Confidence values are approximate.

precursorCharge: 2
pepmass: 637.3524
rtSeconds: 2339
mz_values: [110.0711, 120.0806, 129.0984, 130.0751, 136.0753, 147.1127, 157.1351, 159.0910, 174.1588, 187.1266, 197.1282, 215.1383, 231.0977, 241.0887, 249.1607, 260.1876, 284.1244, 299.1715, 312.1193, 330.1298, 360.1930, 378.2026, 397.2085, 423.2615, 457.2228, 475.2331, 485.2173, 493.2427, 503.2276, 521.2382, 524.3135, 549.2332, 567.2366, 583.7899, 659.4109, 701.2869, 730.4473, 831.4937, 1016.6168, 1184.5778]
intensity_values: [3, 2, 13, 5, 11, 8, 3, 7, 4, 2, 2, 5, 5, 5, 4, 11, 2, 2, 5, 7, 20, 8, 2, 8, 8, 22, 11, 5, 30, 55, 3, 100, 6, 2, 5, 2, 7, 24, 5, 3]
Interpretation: EEAITAINALTK
Estimated confidence: 0.90
Calculated monoisotopic mass: 1272.6925 Da
Precursor mass error: -1.8 ppm
Intensity explained: 14%
Cleavages seen: 5 of 11
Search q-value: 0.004
Peak assignments: y8+ at 831.4937 | y1+ at 147.1127 | y7+ at 730.4473 | b3+ at 330.1298 | a2+ at 231.0977 | y6+ at 659.4109 | b3-H2O+ at 312.1193

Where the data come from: The protease used was trypsin.